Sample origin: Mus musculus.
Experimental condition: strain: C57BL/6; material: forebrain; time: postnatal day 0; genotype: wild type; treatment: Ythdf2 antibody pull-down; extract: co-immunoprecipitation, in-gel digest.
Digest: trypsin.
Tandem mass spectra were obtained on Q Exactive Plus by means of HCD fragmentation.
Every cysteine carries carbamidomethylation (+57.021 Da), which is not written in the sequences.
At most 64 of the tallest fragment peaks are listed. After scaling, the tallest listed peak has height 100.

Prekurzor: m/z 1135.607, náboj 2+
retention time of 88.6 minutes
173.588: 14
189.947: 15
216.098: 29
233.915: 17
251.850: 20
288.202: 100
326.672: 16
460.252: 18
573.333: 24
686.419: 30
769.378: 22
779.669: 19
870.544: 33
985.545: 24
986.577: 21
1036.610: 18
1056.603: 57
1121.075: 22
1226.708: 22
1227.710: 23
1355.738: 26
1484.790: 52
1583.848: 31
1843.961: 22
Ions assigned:
288.202: y2
460.252: y4
573.333: y5
686.419: y6
870.544: y8
1056.603: y10
1226.708: y12
1355.738: y13
1484.790: y14
1583.848: y15
769.378: b8-NH3
216.098: int NT
1227.710: y12 isotope
ID: VLNTGSDVEEAVADALLLGDIR
Probability correct: 90%
Chemical formula: C97H164N26O36 | Calculated mass: 2269.1802 Da | Intensity explained: 69% | Bonds covered: 10 of 21 | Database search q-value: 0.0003 | Protein's organism: Mus musculus | Order not shown by the fragments: V1-D7, A11-V12, A13-D14, A15-L16, G19-D20, I21-R22